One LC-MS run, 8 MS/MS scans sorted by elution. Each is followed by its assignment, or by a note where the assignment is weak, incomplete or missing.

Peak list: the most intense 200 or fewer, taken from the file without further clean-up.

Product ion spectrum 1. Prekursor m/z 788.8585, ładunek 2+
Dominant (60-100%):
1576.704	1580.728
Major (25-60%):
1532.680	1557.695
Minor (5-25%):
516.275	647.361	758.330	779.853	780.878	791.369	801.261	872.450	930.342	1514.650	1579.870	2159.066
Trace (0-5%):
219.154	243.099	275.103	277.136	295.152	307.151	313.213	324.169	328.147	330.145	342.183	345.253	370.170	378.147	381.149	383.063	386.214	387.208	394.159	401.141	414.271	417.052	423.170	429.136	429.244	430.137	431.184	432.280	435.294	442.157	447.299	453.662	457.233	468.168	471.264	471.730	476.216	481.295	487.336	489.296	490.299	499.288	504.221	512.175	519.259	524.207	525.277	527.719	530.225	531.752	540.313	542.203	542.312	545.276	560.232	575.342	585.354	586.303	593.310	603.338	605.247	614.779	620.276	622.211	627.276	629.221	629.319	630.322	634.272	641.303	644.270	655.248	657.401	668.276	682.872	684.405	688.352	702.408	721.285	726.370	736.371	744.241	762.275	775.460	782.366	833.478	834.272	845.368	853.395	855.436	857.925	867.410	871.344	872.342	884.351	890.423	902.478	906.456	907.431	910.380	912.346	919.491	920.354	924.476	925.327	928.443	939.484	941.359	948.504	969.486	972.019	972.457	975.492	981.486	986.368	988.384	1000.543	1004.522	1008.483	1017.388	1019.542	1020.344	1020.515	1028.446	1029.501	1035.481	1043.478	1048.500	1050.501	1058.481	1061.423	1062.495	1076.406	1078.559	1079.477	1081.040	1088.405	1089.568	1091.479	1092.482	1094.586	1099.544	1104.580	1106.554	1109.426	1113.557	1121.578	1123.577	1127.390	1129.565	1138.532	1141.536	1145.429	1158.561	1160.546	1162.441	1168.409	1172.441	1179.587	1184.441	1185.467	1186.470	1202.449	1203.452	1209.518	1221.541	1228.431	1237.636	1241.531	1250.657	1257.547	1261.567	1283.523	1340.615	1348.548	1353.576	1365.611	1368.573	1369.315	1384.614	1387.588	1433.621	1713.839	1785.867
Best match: FQEEADSVSQTLAK + an aluminium ion in place of three protons (+23.958 Da) (site open) - 35%
Peak assignments: parent (1576.70), y6 (647.36), parent-H2O++ (779.85), b8 (930.34), b10 (1145.43), y8 (833.48), b6 (744.24), b8-H2O (912.35), y9 (972.46), y4 (432.28), y10 (1043.48), b9 (1017.39), b5 (605.25), y4-H2O (414.27)

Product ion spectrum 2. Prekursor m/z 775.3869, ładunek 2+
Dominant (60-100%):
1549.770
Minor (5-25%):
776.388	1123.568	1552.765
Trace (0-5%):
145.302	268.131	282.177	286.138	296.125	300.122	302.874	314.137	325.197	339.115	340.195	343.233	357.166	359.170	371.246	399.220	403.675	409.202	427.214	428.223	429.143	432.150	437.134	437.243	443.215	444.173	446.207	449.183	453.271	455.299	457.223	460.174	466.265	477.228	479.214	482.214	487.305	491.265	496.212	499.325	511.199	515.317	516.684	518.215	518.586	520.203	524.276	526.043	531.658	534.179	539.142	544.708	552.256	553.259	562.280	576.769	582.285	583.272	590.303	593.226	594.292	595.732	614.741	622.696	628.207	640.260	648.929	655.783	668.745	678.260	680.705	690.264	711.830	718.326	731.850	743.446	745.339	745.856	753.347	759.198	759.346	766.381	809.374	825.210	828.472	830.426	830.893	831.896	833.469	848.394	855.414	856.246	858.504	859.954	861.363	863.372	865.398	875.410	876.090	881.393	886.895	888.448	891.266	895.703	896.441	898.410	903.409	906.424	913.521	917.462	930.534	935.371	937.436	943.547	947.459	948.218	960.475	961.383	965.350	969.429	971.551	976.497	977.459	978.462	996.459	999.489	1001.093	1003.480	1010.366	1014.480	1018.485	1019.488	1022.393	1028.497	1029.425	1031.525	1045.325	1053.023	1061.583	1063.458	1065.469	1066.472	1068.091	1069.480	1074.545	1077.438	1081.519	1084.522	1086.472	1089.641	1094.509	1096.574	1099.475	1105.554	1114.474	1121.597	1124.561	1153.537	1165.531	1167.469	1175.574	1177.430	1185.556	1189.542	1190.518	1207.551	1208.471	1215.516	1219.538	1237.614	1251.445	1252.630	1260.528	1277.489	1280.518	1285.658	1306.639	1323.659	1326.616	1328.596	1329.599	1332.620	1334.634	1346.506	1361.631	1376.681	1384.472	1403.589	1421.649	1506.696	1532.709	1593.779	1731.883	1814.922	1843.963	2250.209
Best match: PSEIPKEDSTTFAK - 55%
Peak assignments: parent (1549.77), y10 (1123.57), parent-H2O++ (766.38), b4 (427.21), b3 (314.14), y10++ (562.28), b3-H2O (296.13), b11 (1185.56), b10 (1084.52), y10-H2O (1105.55), y8 (898.41), y8-NH3 (881.39), b5 (524.28), b12 (1332.62), y4 (466.27), b8 (896.44), a3 (286.14), b4-H2O (409.20)

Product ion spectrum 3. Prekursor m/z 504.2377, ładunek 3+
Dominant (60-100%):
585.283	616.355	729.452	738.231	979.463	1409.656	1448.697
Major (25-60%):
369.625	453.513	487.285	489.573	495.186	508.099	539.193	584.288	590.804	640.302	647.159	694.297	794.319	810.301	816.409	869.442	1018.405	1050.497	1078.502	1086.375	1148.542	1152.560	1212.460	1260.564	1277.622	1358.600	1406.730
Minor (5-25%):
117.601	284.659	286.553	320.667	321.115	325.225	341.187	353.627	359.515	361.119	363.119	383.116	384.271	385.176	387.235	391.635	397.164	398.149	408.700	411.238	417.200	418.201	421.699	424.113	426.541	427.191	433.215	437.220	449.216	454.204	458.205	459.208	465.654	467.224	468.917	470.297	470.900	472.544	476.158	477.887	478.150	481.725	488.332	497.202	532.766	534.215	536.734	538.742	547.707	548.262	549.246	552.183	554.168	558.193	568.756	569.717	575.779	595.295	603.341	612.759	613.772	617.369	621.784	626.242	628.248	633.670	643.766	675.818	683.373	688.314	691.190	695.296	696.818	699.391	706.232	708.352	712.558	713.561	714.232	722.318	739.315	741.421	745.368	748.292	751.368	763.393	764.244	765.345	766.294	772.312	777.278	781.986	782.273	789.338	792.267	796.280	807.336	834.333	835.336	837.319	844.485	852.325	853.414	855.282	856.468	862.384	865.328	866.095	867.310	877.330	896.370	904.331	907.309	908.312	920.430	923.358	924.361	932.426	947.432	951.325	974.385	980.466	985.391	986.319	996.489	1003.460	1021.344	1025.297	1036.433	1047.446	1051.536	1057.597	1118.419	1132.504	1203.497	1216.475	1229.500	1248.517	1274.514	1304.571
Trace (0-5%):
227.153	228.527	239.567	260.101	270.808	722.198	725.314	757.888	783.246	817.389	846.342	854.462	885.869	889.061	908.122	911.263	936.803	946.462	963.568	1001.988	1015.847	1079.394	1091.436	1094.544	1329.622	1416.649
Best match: no confident match

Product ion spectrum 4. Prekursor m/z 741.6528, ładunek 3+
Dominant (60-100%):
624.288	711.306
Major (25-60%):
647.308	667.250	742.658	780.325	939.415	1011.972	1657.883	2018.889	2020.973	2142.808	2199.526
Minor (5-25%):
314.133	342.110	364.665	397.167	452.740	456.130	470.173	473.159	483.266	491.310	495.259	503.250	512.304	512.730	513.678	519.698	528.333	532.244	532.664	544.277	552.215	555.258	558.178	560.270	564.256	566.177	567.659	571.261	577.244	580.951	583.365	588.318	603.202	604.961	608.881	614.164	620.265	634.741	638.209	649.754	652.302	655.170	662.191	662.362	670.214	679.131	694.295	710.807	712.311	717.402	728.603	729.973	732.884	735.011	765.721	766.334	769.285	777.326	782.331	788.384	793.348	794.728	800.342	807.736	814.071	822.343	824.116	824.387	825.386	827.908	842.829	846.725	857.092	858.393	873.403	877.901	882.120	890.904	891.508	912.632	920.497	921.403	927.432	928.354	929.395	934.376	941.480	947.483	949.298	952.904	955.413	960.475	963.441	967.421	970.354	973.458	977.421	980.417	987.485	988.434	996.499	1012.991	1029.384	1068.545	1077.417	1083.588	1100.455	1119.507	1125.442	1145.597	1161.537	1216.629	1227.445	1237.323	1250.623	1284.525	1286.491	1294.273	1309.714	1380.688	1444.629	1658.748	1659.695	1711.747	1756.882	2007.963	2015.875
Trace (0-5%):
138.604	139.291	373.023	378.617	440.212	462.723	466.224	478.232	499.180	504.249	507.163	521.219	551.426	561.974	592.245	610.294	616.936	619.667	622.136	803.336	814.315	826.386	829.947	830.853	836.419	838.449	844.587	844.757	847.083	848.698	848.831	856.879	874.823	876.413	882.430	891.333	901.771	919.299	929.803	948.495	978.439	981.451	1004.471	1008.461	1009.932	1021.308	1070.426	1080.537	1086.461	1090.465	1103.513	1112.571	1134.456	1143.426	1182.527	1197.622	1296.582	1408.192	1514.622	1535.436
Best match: TMGM[Dioxidation]VDIFNGDADLSGM[Oxidation]TGSR - 30%; TM[Dioxidation]GMVDIFNGDADLSGM[Oxidation]TGSR - 10%
Peak assignments (top candidate): y7 (711.31), y6 (624.29), b6 (667.25), y9 (939.42), b7 (780.33), y7-CH4SO (647.31), y18++ (967.42), y9-H2O (921.40), y7 isotope (712.31), y8 (824.39), y7-NH3 (694.30), b5 (552.22), b12 (1284.53), y12 (1182.53)

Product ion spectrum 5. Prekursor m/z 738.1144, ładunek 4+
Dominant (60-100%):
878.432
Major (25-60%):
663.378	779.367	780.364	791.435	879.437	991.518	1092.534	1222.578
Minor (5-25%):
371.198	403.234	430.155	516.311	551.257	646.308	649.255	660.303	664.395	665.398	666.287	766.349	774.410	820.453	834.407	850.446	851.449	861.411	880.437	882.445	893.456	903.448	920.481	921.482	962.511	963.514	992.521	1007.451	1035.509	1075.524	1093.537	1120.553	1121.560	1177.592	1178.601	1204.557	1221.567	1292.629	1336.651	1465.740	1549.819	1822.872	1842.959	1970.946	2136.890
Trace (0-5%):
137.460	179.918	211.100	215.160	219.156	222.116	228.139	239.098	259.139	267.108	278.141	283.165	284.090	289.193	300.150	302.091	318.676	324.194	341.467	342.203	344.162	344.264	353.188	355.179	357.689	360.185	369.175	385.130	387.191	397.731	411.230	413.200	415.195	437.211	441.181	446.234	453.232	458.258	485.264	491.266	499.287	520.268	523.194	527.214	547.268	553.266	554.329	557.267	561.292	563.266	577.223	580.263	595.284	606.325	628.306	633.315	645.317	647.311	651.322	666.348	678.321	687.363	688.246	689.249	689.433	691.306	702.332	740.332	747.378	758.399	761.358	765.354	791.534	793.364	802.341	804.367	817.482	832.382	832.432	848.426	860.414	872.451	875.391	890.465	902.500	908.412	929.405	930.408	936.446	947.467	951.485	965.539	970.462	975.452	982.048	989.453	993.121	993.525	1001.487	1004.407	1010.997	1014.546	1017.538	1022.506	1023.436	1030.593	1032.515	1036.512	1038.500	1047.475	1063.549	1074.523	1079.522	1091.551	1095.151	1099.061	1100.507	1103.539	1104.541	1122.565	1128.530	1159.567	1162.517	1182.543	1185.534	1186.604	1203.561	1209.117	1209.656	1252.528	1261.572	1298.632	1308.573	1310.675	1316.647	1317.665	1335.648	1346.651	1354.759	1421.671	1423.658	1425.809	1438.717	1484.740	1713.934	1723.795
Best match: unassigned

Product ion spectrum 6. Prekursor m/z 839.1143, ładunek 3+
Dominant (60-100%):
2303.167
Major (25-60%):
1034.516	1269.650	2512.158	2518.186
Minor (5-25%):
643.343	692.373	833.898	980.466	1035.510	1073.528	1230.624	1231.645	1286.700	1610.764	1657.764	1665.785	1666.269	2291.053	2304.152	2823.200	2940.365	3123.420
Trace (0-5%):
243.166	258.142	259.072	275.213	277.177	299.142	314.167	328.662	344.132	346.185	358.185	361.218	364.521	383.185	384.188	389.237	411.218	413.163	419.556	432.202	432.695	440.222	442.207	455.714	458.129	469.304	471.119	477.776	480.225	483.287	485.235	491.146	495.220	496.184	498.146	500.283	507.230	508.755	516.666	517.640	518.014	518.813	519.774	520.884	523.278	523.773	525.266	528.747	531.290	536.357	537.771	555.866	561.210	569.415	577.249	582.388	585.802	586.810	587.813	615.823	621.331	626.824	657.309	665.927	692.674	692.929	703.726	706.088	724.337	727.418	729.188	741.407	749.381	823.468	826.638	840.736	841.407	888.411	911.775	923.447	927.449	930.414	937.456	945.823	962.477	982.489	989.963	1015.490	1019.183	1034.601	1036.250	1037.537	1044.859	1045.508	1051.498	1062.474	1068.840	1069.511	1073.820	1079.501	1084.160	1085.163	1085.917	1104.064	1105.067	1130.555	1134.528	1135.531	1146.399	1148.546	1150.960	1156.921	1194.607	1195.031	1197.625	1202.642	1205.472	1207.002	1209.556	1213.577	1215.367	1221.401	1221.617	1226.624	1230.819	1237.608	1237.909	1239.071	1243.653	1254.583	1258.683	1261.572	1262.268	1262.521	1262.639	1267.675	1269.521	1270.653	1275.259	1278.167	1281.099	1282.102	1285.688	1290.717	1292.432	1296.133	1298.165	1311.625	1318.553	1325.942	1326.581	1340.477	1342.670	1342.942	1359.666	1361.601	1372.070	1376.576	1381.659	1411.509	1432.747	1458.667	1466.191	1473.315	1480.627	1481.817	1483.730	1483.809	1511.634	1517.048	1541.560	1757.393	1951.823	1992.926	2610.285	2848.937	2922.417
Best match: none found

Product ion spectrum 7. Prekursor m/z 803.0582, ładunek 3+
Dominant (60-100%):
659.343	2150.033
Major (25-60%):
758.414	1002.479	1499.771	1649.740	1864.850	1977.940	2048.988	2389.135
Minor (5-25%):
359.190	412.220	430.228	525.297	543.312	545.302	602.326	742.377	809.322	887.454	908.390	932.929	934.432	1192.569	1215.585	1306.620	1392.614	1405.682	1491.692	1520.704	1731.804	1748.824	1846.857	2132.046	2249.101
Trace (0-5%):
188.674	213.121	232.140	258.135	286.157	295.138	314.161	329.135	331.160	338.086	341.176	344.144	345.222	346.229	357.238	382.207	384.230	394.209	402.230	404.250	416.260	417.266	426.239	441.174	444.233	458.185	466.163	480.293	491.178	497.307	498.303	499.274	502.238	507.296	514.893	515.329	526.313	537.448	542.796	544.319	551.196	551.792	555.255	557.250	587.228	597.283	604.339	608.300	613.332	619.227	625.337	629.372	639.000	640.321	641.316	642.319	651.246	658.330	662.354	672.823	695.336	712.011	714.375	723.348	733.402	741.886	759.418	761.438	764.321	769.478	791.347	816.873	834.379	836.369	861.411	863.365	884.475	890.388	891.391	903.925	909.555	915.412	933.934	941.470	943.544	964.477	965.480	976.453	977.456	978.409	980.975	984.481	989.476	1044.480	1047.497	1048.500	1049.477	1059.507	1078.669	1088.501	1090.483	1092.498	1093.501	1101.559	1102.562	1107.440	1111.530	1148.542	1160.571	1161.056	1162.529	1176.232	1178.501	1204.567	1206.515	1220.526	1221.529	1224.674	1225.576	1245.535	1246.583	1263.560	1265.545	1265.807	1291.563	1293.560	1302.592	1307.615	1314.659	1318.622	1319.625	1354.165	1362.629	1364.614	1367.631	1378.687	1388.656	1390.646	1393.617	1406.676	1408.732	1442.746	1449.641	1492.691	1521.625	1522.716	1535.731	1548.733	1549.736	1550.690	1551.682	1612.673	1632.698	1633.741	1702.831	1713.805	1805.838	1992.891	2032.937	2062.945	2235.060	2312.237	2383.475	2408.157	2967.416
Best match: no confident match

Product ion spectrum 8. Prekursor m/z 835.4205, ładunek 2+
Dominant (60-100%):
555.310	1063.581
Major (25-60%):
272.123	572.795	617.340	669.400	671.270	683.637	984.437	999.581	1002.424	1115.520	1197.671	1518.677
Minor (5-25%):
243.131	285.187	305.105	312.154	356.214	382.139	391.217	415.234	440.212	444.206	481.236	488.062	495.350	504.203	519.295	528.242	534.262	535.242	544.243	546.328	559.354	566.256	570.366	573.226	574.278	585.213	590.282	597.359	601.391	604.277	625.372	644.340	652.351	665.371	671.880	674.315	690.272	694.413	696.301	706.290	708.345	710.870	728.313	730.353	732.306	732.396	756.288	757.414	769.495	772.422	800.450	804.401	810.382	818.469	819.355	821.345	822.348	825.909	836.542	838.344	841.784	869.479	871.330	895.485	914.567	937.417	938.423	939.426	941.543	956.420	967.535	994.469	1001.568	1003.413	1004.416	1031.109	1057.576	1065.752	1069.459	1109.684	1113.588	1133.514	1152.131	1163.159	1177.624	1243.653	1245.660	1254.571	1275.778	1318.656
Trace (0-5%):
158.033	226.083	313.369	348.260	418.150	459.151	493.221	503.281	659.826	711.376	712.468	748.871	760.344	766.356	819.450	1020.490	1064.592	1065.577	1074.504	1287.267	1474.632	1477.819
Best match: SYLENPAFM[Oxidation]LLDLK - 35%
Peak assignments: y9 (1063.58), y9-CH4SO (999.58), y10 (1177.62), b9 (1069.46), y7 (895.49), y5 (601.39), b4 (493.22), y9 isotope (1064.59)

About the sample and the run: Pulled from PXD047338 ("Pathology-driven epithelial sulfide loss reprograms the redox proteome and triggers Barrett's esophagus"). Species sampled: Homo sapiens. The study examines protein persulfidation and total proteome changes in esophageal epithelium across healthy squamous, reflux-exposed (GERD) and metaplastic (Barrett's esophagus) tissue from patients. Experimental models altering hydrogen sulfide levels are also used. Experimental condition: material: esophageal biopsy. Protein digestion was performed with trypsin. The peptides were measured on timsTOF Pro 2.